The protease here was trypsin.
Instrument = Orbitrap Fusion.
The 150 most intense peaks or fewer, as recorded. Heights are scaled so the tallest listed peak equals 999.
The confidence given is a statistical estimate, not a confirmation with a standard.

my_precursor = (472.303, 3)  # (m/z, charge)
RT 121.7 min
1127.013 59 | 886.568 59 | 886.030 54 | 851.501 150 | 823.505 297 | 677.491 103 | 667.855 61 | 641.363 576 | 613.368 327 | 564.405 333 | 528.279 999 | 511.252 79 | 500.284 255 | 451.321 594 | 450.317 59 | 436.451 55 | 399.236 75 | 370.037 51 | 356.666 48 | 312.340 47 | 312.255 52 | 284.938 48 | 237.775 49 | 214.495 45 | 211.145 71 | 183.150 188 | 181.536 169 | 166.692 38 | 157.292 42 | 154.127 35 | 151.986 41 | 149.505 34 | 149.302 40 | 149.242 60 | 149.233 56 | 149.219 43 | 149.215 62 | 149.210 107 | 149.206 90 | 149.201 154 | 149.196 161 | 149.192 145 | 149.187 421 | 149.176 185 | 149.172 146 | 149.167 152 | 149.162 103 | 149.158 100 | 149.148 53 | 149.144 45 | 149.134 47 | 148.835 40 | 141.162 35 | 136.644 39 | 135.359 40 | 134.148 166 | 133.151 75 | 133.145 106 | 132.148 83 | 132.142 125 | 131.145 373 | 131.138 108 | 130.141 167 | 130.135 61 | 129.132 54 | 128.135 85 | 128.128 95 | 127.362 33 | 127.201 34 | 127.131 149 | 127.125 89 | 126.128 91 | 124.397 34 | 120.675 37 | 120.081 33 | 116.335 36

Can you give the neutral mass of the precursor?
1413.887 Da, obtained as 3 × (m/z − 1.00728).

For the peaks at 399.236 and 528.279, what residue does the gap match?
Difference 129.043, in line with glutamate (E) (residue mass 129.043).

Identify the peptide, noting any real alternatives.
RLEEIPLIK[TMTpro] (high, 99%)

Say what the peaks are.
b4	528.28
y1	451.32
b5	641.36
reporter ion	131.15
y2	564.41
a5	613.37
a7	823.51
a4	500.28
reporter ion	130.14
reporter ion	134.15
b7	851.50
reporter ion	127.13
reporter ion	132.14
reporter ion	131.14
reporter ion	133.15
y3	677.49
reporter ion	128.13
reporter ion	126.13
reporter ion	127.13
reporter ion	128.14
reporter ion	132.15
b4-NH3	511.25
reporter ion	133.15
b3	399.24
reporter ion	130.14
reporter ion	129.13